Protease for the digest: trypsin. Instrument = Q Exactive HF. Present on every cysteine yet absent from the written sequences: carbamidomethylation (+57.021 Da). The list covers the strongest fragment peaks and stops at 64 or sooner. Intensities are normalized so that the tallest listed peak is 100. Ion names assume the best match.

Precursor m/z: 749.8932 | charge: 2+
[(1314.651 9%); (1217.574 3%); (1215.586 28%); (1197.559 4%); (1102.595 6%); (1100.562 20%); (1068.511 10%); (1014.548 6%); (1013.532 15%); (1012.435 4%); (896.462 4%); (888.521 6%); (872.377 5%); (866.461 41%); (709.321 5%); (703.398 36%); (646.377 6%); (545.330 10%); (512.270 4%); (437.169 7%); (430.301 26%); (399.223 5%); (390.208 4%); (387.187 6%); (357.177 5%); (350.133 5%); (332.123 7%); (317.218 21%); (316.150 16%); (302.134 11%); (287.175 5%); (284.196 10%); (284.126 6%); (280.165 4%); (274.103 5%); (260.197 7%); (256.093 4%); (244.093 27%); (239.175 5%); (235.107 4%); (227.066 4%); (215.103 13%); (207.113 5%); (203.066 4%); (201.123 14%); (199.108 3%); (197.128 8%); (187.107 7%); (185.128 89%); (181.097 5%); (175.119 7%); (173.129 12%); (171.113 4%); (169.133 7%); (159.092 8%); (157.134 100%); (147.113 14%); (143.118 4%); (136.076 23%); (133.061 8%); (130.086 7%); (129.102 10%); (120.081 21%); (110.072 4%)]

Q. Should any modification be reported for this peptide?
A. Negative.

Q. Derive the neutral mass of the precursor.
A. 1497.772 Da [(m/z − 1.00728) × 2].

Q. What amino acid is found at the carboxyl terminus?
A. Lysine, written K.

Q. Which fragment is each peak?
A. {"imm F": 120.081, "y1-H2O": 129.102, "y1-NH3": 130.086, "imm Y": 136.076, "int. LG-CO": 143.118, "y1": 147.113, "a2": 157.134, "int. LG": 171.113, "b2": 185.128, "int. VD-CO": 187.107, "int. DS": 203.066, "int. SF-CO": 207.113, "int. VD": 215.103, "int. SF": 235.107, "int. GTD-H2O": 256.093, "y2": 260.197, "int. GTD": 274.103, "int. VDS-H2O": 284.126, "b3": 284.196, "int. VDS": 302.134, "y3": 317.218, "int. DSF-H2O": 332.123, "int. DSF": 350.133, "int. GTDL": 387.187, "b4": 399.223, "y4": 430.301, "int. YGTD": 437.169, "y5": 545.330, "y6": 646.377, "y7": 703.398, "y8": 866.461, "y9": 1013.532, "y10": 1100.562, "y11": 1215.586, "y12": 1314.651}

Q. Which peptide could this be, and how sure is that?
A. ALVDSFYGTDLGLK (firm)

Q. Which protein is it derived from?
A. Plastid lipid-associated protein/fibrillin conserved domain-containing protein (LOC100800029, I1KZW8), residues 91 to 104.

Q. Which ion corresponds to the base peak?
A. What appears at m/z 157.134 is a2, namely the first 2 residues (AL), charge 1+, minus CO.

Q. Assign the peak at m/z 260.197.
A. The ion at m/z 260.197 is y2, corresponding to the last 2 residues (LK), charge 1+.